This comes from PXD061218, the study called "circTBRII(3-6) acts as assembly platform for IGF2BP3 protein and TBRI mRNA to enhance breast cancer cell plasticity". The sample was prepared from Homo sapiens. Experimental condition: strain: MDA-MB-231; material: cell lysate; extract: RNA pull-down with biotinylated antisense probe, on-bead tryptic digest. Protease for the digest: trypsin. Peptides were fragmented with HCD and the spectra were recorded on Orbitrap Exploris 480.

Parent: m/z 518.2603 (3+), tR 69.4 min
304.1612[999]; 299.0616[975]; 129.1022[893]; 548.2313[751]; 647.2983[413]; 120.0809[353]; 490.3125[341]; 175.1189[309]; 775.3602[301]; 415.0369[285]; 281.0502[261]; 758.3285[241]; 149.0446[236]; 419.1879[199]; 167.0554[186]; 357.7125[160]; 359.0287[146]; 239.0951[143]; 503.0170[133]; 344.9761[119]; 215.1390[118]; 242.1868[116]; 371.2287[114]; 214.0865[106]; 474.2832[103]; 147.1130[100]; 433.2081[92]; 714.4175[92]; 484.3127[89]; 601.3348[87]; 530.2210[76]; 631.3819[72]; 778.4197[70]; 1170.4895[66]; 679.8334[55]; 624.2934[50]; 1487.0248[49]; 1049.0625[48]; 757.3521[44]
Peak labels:
175.1189  y1
304.1612  y2
419.1879  y3
548.2313  y4
647.2983  y5
775.3602  y6
242.1868  b2
371.2287  b3
484.3127  b4
631.3819  b5
778.4197  b6
530.2210  y4-H2O
757.3521  y6-H2O
758.3285  y6-NH3
714.4175  b6-CH4SO
120.0809  imm. F
Best candidate: LKEIFM[Oxidation]QVEDER
P(correct): 0.99
Other candidates: none
Mods: oxidation on M6
Monoisotopic mass: 1551.7603 Da
Mass error: -0.8 ppm
Matched intensity: 47%
Cleavages seen: 10 of 11
Source protein: Myosin-10 (MYH10, P35580)
Location: 1851-1862
Organism: Homo sapiens
Observed mass: 1551.759 Da